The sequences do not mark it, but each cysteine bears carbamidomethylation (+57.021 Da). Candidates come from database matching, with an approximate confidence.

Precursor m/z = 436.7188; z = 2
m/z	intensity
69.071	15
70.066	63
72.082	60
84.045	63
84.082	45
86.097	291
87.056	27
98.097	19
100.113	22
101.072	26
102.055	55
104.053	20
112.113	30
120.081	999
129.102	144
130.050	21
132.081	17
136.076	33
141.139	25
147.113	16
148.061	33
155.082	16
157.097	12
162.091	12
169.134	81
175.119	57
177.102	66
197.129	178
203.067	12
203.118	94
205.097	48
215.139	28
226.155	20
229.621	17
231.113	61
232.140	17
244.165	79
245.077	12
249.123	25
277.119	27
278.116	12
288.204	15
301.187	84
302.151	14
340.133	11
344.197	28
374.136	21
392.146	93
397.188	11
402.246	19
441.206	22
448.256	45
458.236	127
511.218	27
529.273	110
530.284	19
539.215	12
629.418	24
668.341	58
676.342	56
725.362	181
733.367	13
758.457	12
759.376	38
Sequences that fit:
  FGGYFGPK (0.99)
Modified residues: none
Chemical formula: C44H57N9O10
Theoretical neutral mass: 871.4228 Da
Explained intensity: 49%
From protein: Membrane protein insertase YidC (yidC, Q1CVG1)
Protein positions: 334-341
Organism: Myxococcus xanthus
Residues whose order the peaks leave open: G3-Y4
Ion assignments:
- 147.113: y1
- 244.165: y2
- 301.187: y3
- 448.256: y4
- 668.341: y6
- 725.362: y7
- 205.097: b2
- 129.102: y1-H2O
- 226.155: y2-H2O
- 177.102: a2
- 155.082: internal-GP
- 278.116: internal-GGY
- 302.151: internal-FGP
- 70.066: immonium P
- 84.082: immonium K-NH3
- 120.081: immonium F
- 136.076: immonium Y

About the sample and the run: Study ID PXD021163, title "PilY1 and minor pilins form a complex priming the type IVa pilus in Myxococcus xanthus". Taxonomy: Myxococcus xanthus DK 1622. Conditions of this sample: strain: DK1622 derivative. The peptides result from digestion with trypsin. MS used: Q Exactive.